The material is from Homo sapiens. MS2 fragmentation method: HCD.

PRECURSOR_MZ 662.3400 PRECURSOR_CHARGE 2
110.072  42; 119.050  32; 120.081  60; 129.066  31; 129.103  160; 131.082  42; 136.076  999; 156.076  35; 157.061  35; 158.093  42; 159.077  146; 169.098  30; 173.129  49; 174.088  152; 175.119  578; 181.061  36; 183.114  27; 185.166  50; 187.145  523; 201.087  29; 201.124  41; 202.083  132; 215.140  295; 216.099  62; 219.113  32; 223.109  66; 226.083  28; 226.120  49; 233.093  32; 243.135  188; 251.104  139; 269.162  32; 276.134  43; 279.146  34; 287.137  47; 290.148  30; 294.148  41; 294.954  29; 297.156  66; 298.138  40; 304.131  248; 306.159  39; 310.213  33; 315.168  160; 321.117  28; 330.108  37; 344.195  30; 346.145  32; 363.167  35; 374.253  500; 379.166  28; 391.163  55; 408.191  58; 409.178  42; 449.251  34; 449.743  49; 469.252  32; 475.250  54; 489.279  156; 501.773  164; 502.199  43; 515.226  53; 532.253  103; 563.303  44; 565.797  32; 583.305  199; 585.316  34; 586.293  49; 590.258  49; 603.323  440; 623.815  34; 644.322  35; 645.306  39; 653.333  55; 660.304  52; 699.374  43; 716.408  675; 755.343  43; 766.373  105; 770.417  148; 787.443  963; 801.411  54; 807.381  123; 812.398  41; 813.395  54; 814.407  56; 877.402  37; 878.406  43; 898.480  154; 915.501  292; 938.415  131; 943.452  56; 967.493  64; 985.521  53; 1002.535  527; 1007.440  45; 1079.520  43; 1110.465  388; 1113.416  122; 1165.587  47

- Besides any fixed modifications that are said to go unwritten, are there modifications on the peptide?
  None.

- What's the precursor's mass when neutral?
  Subtract 1.00728 from the m/z and multiply the result by 2: 1322.665 Da.

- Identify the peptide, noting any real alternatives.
  GTYSQALNDAKR
Certainty: confident, 99%

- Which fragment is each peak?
  a2 = 131.08, Imm-Y = 136.08, y1-NH3 = 158.09, b2 = 159.08, y1 = 175.12, int. SQ = 216.10, int. YS-CO = 223.11, int. YS-H2O = 233.09, int. YS = 251.10, int. SQA = 287.14, a3 = 294.15, b3-H2O = 304.13, int. DAK = 315.17, y3 = 374.25, b4-H2O = 391.16, b4 = 409.18, y8-H2O 2+ = 449.25, y8-NH3 2+ = 449.74, y4 = 489.28, y9 2+ = 501.77, y10 2+ = 583.31, y5-H2O = 585.32, y5-NH3 = 586.29, b6-H2O = 590.26, y5 = 603.32, p-H2O 2+ = 653.33, y6-NH3 = 699.37, y6 = 716.41, y7-NH3 = 770.42, y7 = 787.44, y8-NH3 = 898.48, y8 = 915.50, y9 = 1002.54, y10 = 1165.59

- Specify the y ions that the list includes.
  y1, y3, y4, y5, y6, y7, y8, y9 and y10.

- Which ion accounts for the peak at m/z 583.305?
  m/z 583.305 = y10 2+; the last 10 residues (YSQALNDAKR), charge 2+.

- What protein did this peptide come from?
  FAS-associated factor 2 (FAF2, Q96CS3), residues 157 to 168.